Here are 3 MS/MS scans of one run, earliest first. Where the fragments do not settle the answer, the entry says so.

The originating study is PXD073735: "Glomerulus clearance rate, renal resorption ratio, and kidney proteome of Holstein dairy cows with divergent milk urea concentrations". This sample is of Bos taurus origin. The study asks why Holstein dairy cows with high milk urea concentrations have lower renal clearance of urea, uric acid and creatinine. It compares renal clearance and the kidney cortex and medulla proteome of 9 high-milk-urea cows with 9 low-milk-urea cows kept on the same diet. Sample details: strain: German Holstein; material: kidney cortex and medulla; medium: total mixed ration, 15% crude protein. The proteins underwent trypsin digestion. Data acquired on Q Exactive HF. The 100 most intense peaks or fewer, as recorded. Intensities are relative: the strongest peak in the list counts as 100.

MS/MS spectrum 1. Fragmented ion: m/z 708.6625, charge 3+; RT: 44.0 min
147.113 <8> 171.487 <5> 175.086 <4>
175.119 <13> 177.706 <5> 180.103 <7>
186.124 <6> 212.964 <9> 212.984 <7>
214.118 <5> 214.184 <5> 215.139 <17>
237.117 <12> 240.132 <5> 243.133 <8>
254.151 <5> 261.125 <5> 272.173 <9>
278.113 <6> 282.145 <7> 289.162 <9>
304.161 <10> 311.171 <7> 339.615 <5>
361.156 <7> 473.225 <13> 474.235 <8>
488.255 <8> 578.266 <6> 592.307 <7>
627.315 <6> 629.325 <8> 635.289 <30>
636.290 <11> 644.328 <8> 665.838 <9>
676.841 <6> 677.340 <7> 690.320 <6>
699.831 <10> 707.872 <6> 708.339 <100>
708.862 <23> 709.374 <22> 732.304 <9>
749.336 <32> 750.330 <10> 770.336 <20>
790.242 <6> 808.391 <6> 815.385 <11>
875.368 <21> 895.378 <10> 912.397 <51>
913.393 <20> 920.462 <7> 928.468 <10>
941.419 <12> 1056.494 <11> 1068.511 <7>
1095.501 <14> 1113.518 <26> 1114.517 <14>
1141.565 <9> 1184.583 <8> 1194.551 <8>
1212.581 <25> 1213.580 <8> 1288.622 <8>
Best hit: ELGLREENDGVYNGSW[+15.9949]GGR - likely
What each peak is:
- 175.119: y1
- 215.139: a2
- 243.133: b2
- 278.113: internal YN
- 282.145: b3-H2O
- 289.162: y3
- 473.225: y4-H2O
- 578.266: y5
- 635.289: y6
- 636.290: y6 13C
- 732.304: y7-NH3
- 749.336: y7
- 895.378: y8-NH3
- 912.397: y8
- 913.393: y8 13C
- 941.419: y17++
- 1056.494: b9
- 1095.501: b10-H2O
- 1113.518: b10
- 1114.517: b10 13C
- 1184.583: a11
- 1212.581: b11
- 1213.580: b11 13C

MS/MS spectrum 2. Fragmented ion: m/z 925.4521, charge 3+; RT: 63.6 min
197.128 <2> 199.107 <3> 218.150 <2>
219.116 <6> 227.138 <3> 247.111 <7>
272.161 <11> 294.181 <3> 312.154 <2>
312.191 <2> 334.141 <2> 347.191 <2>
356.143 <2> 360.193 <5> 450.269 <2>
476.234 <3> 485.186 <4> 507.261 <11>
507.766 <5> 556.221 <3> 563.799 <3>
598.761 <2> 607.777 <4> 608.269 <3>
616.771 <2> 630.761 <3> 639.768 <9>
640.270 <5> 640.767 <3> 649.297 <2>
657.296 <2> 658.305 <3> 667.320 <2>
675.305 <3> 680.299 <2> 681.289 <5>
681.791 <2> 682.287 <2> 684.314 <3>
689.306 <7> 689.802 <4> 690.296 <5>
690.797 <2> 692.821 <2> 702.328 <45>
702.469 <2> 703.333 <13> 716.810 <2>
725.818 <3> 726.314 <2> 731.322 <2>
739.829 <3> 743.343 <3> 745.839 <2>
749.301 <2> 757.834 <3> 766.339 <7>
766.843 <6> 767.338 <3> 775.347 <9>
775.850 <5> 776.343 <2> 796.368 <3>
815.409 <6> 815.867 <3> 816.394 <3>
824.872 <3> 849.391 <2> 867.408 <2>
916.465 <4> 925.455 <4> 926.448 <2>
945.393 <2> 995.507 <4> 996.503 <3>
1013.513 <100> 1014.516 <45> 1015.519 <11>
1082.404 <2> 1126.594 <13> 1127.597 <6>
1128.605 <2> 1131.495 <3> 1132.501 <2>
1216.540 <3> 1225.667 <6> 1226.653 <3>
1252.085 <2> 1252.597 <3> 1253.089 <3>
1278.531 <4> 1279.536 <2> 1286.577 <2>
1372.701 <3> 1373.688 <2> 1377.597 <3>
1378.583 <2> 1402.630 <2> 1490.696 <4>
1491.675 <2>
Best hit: LSTC[+71.0371]DLC[+71.0371]EIARN[+0.9840]SVLQSGLSHQEK - unlikely
What each peak is:
- 507.261: y9++
- 507.766: y9++ 13C
- 563.799: y10++
- 766.339: b13-H2O++
- 766.843: b13-H2O++ 13C
- 767.338: b13-H2O++ 13C2
- 775.347: b13++
- 775.850: b13++ 13C
- 815.867: b14-H2O++
- 816.394: b14-NH3++
- 824.872: b14++
- 925.455: precursor+++
- 995.507: y9-H2O
- 996.503: y9-H2O 13C
- 1013.513: y9
- 1014.516: y9 13C
- 1015.519: y9 13C2
- 1126.594: y10
- 1127.597: y10 13C
- 1128.605: y10 13C2
- 1225.667: y11

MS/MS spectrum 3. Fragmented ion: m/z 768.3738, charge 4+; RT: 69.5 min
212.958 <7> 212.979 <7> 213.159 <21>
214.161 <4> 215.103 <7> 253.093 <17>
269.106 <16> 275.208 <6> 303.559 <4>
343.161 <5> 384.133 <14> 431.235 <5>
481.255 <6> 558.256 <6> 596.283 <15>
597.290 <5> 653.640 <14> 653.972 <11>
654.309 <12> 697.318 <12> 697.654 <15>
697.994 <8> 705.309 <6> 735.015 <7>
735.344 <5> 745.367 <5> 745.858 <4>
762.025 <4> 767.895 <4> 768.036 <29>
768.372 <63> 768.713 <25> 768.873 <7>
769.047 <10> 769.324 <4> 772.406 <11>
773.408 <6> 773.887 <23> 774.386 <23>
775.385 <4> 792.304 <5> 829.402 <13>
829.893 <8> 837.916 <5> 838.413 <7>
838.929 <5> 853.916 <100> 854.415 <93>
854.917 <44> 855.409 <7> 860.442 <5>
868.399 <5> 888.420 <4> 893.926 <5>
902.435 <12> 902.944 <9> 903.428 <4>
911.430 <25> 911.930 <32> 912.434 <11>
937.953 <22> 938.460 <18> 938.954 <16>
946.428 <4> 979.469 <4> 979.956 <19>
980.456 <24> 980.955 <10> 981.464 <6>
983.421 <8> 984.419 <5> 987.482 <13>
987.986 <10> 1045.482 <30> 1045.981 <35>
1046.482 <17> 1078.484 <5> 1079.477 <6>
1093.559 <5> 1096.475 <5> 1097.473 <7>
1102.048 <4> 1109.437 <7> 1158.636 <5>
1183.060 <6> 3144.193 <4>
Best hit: DVQNTFYDIVAEQGAMEHAQAVDYVKK via the M+1 peak - confident
Molecular formula: C135H205N35O45S | Cleavages seen: 14 of 26 | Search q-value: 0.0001 | Protein's organism: Bos taurus
What each peak is:
- 215.103: b2
- 275.208: y2
- 343.161: b3
- 558.256: b5
- 705.309: b6
- 745.367: y13++
- 773.887: y14++
- 774.386: y14++ 13C
- 829.402: y15-NH3++
- 837.916: y15++
- 838.413: y15++ 13C
- 868.399: b7
- 893.926: y16-NH3++
- 902.435: y16++
- 902.944: y16++ 13C
- 937.953: y17++
- 938.460: y17++ 13C
- 938.954: y17++ 13C2
- 983.421: b8
- 984.419: b8 13C
- 987.482: y18++
- 987.986: y18++ 13C
- 1078.484: b9-H2O
- 1079.477: b9-NH3
- 1096.475: b9
- 1097.473: b9 13C
- 1158.636: y10
- 1183.060: y21++